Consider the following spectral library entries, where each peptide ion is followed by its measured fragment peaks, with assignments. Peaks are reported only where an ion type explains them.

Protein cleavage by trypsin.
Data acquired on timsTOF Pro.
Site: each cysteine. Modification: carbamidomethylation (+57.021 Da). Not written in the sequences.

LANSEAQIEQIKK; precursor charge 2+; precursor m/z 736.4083
Masse 243.131 Int. 80 (int(IE))
Masse 370.246 Int. 74 (int(QIK))
Masse 371.191 Int. 91 (int(QIE))
Masse 516.350 Int. 248 (y4)
Masse 644.345 Int. 160 (y11++)
Masse 644.847 Int. 250 (y11++ iso1)
Masse 645.388 Int. 253 (y5)
Masse 671.355 Int. 90 (y12-NH3++)
Masse 697.312 Int. 201 (b7-NH3)
Masse 758.474 Int. 515 (y6)
Masse 809.406 Int. 89 (b8-H2O)
Masse 886.539 Int. 115 (y7)
Masse 957.569 Int. 679 (y8)
Masse 1086.612 Int. 105 (y9)
Masse 1173.642 Int. 97 (y10)
Masse 1358.723 Int. 429 (y12)
Masse 1471.813 Int. 1000 (precursor)
How sure: 0.99

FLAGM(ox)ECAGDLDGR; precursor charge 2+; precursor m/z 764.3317
Masse 232.141 Int. 73 (y2)
Masse 233.166 Int. 78 (a2)
Masse 334.103 Int. 65 (int(GM(ox)E))
Masse 460.251 Int. 173 (y4)
Masse 570.231 Int. 88 (y10++)
Masse 575.272 Int. 173 (y5)
Masse 632.296 Int. 442 (y6)
Masse 634.246 Int. 115 (y12++)
Masse 665.294 Int. 92 (b6)
Masse 690.790 Int. 169 (y13++)
Masse 703.335 Int. 383 (y7)
Masse 863.362 Int. 583 (y8)
Masse 896.360 Int. 60 (b8)
Masse 992.410 Int. 601 (y9)
Masse 1132.473 Int. 77 (y11-CH4SO)
Masse 1196.464 Int. 437 (y11)
Masse 1203.501 Int. 193 (y12-CH4SO)
Masse 1267.502 Int. 770 (y12)
Masse 1527.647 Int. 1000 (precursor)
How sure: 0.99